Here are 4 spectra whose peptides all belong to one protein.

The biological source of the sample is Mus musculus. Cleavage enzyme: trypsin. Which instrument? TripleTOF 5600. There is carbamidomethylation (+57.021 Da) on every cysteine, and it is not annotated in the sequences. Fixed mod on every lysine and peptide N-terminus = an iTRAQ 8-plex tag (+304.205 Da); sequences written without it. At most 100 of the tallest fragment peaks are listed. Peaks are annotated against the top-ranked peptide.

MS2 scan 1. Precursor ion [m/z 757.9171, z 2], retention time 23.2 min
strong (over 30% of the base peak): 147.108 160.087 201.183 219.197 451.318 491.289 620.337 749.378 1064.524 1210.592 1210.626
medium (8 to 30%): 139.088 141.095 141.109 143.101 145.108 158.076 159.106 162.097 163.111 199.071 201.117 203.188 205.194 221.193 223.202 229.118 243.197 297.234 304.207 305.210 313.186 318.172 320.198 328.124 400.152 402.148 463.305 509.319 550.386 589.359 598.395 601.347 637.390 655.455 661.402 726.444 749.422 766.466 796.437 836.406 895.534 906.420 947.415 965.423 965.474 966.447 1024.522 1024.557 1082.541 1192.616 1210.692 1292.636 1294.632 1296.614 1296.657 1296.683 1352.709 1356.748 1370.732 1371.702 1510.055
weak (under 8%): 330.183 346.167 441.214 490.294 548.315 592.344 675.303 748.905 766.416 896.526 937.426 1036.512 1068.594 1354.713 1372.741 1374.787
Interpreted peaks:
451.318 → y1 +K
550.386 → y2 +V
766.466 → y4 +SE
1024.557 → y6 +EE
491.289 → b1 +W
620.337 → b2 +E
749.378 → b3 +E
836.406 → b4 +S
1064.524 → b6 +EV
749.422 → y4-NH3
463.305 → a1
592.344 → a2
748.905 → prec-H2O^2
305.210 → cleaved tag
Possible peptides: {"WEESEVK": "99%"}

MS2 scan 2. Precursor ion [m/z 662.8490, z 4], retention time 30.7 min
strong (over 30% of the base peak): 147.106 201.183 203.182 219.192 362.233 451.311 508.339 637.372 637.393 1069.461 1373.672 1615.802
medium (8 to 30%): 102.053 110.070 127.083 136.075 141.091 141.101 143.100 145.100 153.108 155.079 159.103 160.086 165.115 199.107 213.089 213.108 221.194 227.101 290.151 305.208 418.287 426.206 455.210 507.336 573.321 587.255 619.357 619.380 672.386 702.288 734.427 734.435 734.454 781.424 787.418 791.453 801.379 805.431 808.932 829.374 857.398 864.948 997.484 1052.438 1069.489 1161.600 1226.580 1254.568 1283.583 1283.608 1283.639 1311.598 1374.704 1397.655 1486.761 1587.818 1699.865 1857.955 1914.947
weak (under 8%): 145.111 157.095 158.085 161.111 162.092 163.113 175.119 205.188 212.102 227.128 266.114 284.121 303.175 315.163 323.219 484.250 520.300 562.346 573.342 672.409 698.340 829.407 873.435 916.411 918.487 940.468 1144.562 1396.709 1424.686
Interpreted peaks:
451.311 → y1 +K
508.339 → y2 +G
734.435 → y4 +PE
791.453 → y5 +G
362.233 → b1 +G
573.321 → b3 +PN
787.418 → b5 +VD
1161.600 → b8 +MSR
1373.672 → b10 +PD
1486.761 → b11 +I
1615.802 → b12 +E
864.948 → b13^2 +I
1857.955 → b14 +E
1914.947 → b15 +G
619.380 → y3-H2O
1144.562 → b8-NH3
997.484 → b16-H2O^2
1587.818 → a12
266.114 → EGP-H2O internal
284.121 → EGP internal
455.210 → PDIE internal
102.053 → imm. E
Possible peptides: {"GPNVDMSRPDIEIEGPEGK": "99%"}

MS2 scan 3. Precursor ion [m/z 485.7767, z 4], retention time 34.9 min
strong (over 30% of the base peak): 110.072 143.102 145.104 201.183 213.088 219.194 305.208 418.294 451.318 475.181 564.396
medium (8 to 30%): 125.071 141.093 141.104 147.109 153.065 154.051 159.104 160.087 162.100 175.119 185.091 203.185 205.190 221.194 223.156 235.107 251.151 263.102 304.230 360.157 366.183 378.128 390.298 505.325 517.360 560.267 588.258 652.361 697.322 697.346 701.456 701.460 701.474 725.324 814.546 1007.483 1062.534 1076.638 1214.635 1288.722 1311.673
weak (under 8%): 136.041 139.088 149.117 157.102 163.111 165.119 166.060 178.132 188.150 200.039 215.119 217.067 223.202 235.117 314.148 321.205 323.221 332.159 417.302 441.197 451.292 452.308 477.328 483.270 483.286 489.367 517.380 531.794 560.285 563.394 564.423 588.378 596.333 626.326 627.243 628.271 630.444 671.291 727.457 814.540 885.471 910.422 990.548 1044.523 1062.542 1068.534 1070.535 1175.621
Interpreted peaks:
451.318 → y1 +K
564.396 → y2 +L
701.460 → y3 +H
814.546 → y4 +L
1076.638 → y6 +FD
596.333 → y7^2 +D
1288.722 → y8 +P
418.294 → b1 +I
505.325 → b2 +S
652.361 → b3 +M(+15.99)
1062.534 → b7-CH4SO
1175.621 → b8-CH4SO
390.298 → a1
477.328 → a2
360.157 → PDF internal
378.128 → DFD internal
475.181 → PDFD internal
725.324 → PDFDLH internal
110.072 → imm. H
Possible peptides: {"ISM(+15.99)PDFDLHLK": "99%"}

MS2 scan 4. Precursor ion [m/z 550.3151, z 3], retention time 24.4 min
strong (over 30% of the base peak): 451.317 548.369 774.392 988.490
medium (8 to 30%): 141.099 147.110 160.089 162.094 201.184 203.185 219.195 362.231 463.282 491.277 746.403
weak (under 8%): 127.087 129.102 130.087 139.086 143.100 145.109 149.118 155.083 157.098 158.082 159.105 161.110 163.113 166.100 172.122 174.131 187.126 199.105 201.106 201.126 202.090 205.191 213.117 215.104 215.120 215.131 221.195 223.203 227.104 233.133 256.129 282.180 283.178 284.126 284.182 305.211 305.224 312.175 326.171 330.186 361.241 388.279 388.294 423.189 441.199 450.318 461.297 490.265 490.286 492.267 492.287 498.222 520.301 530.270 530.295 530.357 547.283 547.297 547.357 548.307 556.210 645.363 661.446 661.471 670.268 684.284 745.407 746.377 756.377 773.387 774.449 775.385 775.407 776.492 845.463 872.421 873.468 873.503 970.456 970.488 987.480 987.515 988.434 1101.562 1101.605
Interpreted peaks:
451.317 → y1 +K
548.369 → y2 +P
661.446 → y3 +I
776.492 → y4 +D
362.231 → b1 +G
491.277 → b2 +E
548.307 → b3 +G
645.363 → b4 +P
774.392 → b5 +E
873.468 → b6 +V
988.490 → b7 +D
1101.562 → b8 +I
530.357 → y2-H2O
530.295 → b3-H2O
756.377 → b5-H2O
970.488 → b7-H2O
463.282 → a2
520.301 → a3
746.403 → a5
845.463 → a6
215.104 → VD internal
227.104 → PE internal
284.126 → EGP internal
326.171 → PEV internal
441.199 → PEVD internal
305.211 → cleaved tag
Possible peptides: {"GEGPEVDIPK": "99%"}

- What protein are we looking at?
  AHNAK nucleoprotein (Ahnak, E9Q616).